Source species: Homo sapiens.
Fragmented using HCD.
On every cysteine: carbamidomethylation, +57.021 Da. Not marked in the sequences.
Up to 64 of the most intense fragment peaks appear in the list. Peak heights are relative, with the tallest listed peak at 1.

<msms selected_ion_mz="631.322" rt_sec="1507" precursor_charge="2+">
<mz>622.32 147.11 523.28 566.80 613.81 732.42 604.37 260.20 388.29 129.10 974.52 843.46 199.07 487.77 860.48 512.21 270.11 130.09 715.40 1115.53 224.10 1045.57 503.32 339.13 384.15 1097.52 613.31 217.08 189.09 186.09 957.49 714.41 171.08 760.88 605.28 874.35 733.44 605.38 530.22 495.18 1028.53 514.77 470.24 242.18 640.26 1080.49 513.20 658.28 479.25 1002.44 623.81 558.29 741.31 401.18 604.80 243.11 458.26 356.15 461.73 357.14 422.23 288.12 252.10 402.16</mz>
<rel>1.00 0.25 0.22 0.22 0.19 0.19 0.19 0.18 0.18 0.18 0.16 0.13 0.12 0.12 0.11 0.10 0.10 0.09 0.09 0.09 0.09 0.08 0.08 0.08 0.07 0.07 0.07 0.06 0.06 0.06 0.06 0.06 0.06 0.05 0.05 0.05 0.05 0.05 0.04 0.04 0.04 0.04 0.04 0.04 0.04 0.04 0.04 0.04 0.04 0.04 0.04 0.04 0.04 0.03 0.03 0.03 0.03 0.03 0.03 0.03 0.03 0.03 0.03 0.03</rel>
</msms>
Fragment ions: 622.32 [precursor-H2O++], 147.11 [y1+], 523.28 [y9++], 566.80 [y10++], 732.42 [y6+], 604.37 [y5+], 260.20 [y2+], 388.29 [y3+], 129.10 [y1-H2O+], 974.52 [y8+], 843.46 [y7-NH3+], 199.07 [b2-H2O+], 487.77 [y8++], 860.48 [y7+], 512.21 [b5-H2O+], 270.11 [b3-H2O+], 130.09 [y1-NH3+], 715.40 [y6-NH3+], 1115.53 [b10+], 1045.57 [y9+], 503.32 [y4+], 384.15 [b4-H2O+], 1097.52 [b10-H2O+], 217.08 [b2+], 189.09 [a2+], 186.09 [internal-AN], 957.49 [y8-NH3+], 714.41 [y6-H2O+], 874.35 [b8+], 530.22 [b5+], 1028.53 [y9-NH3+], 514.77 [y9-NH3++], 242.18 [y2-H2O+], 640.26 [b6-H2O+], 658.28 [b6+], 479.25 [y8-NH3++], 1002.44 [b9+], 558.29 [y10-NH3++], 741.31 [b7-H2O+], 401.18 [internal-SANQ], 243.11 [internal-NQ], 458.26 [internal-TDKL], 422.23 [y7-NH3++], 288.12 [b3+], 402.16 [b4+]
Hits:
1. ESANQQTDKLK (prob. 99%)
Modifications: none
Chemical formula: C51H88N16O21
Calculated monoisotopic mass: 1260.6310 Da
Explained intensity: 83%
Protein: Signal recognition particle subunit SRP72 (SRP72, O76094)
Location: 102-112
Measured neutral mass: 1260.629 Da